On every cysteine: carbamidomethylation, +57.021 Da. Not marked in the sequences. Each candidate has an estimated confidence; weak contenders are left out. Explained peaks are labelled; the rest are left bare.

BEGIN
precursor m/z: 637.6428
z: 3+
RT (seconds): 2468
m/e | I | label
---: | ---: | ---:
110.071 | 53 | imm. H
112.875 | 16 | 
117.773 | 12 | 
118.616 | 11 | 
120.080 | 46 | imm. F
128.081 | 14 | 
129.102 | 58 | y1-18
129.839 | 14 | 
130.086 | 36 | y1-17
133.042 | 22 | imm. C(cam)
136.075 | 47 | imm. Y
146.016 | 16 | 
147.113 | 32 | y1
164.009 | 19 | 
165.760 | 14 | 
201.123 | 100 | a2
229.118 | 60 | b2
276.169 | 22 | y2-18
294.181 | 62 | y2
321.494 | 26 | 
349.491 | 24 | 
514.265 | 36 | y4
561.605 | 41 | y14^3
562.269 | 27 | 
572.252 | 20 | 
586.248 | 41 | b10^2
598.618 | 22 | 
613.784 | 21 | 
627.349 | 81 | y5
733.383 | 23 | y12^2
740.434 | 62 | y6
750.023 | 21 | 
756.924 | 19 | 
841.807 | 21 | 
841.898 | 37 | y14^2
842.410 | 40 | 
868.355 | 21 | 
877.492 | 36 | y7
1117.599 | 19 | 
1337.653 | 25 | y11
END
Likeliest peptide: VECGKEAMEHILGYFK
Estimated confidence: 0.99
Not ruled out: -
Error: -0.0 ppm; Matched intensity: 70%; Measured neutral mass: 1909.907 Da

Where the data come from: The specimen is from Prevotella intermedia ATCC 25611 = DSM 20706. The protease here was trypsin. Spectrometer: Orbitrap Fusion Lumos.